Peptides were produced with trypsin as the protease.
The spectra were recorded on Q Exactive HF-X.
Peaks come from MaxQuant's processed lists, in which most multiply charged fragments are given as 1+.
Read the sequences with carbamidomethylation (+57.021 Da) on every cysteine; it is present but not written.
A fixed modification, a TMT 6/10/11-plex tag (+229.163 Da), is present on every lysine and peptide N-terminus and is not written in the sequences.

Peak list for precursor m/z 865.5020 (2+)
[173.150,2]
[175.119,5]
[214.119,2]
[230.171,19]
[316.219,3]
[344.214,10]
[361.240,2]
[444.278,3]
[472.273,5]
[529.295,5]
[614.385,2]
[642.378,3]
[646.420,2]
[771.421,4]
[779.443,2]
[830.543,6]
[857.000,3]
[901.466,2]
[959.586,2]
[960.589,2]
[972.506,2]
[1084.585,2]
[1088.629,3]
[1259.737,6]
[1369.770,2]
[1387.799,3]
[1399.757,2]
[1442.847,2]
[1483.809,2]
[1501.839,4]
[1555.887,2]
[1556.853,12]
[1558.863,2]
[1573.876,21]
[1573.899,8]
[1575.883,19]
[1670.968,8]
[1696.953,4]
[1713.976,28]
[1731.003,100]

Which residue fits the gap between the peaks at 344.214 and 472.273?
A residue mass of 128.059, that of glutamine (Q), matches the observed gap of 128.059.

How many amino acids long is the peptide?
The peptide is 11 residues long.

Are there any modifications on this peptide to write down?
The answer is no.

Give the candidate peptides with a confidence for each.
NQGIEEALKNR 99%

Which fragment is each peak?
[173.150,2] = none
[175.119,5] = y1
[214.119,2] = none
[230.171,19] = intact tag
[316.219,3] = a1
[344.214,10] = b1
[361.240,2] = none
[444.278,3] = a2
[472.273,5] = b2
[529.295,5] = b3
[614.385,2] = a4
[642.378,3] = b4
[646.420,2] = y3
[771.421,4] = b5
[779.443,2] = none
[830.543,6] = y5
[857.000,3] = none
[901.466,2] = none
[959.586,2] = y6
[960.589,2] = none
[972.506,2] = none
[1084.585,2] = b8
[1088.629,3] = y7
[1259.737,6] = none
[1369.770,2] = y10-NH3
[1387.799,3] = none
[1399.757,2] = none
[1442.847,2] = none
[1483.809,2] = none
[1501.839,4] = none
[1555.887,2] = b10
[1556.853,12] = none
[1558.863,2] = none
[1573.876,21] = none
[1573.899,8] = none
[1575.883,19] = none
[1670.968,8] = none
[1696.953,4] = none
[1713.976,28] = none
[1731.003,100] = none

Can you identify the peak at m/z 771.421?
It is b5 at m/z 771.421: the first 5 residues (NQGIE), charge 1+.

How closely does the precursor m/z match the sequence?
m/z calculated: 865.5017. Resulting error: +0.4 ppm.

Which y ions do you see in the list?
y1, y3, y5, y6 and y7.

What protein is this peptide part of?
Vinculin (VCL, P18206), residues 220 to 230.